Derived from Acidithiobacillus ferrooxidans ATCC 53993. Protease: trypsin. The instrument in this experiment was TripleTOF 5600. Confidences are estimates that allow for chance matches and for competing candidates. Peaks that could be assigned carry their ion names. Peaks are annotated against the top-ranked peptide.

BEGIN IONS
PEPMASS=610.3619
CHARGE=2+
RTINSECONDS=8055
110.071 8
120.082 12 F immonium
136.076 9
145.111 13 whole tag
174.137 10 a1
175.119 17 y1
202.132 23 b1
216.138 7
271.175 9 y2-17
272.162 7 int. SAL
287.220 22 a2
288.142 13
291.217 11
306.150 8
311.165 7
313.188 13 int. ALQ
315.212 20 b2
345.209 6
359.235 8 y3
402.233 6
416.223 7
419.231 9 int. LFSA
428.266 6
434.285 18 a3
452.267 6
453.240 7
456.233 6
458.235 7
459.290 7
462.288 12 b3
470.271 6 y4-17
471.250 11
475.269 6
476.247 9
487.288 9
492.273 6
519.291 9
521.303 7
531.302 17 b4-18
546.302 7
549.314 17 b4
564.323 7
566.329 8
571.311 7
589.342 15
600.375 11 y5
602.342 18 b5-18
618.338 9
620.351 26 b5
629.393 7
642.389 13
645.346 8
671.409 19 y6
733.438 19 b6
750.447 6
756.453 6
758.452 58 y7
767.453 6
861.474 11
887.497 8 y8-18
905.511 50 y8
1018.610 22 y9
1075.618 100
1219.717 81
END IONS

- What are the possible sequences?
  [iTRAQ4plex]-GLFSALQALR (0.99)

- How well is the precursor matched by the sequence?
  Error in ppm: -9.3 (calculated m/z 610.3676).